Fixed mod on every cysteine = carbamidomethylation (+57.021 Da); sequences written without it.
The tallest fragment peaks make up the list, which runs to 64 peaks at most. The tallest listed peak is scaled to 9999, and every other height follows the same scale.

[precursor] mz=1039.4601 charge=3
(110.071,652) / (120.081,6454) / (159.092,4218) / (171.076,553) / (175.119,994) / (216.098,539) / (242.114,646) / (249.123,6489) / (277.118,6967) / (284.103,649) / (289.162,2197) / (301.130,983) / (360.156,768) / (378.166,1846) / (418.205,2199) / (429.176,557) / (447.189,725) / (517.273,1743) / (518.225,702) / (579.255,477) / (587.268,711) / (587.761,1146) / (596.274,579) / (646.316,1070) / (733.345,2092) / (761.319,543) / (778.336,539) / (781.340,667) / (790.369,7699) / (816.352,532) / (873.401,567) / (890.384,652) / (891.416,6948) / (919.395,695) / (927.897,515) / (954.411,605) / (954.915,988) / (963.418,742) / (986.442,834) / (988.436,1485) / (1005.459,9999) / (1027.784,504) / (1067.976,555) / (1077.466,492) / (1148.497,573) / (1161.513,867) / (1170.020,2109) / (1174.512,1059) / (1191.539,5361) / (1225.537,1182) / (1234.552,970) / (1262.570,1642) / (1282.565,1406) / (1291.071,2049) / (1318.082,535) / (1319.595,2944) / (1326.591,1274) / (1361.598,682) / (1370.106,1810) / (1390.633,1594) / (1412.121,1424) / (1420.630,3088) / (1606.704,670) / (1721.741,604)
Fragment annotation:
175.119	y1
289.162	y2
418.205	y3
517.273	y4
646.316	y5
733.345	y6
790.369	y7
891.416	y8
1005.459	y9
1191.539	y10
596.274	y10 2+
1262.570	y11
1319.595	y12
1390.633	y13
1606.704	y15
1721.741	y16
986.442	y18 2+
1067.976	y19 2+
1170.020	y21 2+
1291.071	y23 2+
1326.591	y24 2+
1370.106	y25 2+
1420.630	y26 2+
277.118	b2
378.166	b3
778.336	b7
927.897	b17 2+
963.418	b18 2+
873.401	y8-H2O
988.436	y9-NH3
1174.512	y10-NH3
587.268	y10-H2O 2+
587.761	y10-NH3 2+
1161.513	y21-NH3 2+
1225.537	y22-NH3 2+
1318.082	y24-NH3 2+
1361.598	y25-NH3 2+
1412.121	y26-NH3 2+
360.156	b3-H2O
447.189	b4-H2O
518.225	b5-H2O
890.384	b16-H2O 2+
919.395	b17-NH3 2+
954.411	b18-H2O 2+
249.123	a2
216.098	internal-NT
301.130	internal-YH
110.071	imm(H)
120.081	imm(F)
159.092	imm(W)
954.915	b18-H2O 2+ isotope
Top candidate: FETSANQGFYHIDSEAGAWNTGSEVENR - 0.99
Calculated monoisotopic mass: 3115.3544 Da
Mass error: +1.3 ppm
Bond coverage: 22 of 27
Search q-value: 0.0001
Protein's organism: Streptomyces albidoflavus
Precursor neutral mass: 3115.358 Da
Order taken from the database: F1-E2, N6-Q7, G8-F9, H11-I12, S14-E15

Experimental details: The digestion used trypsin. The spectra come from Orbitrap Exploris 480, and fragmentation was by HCD.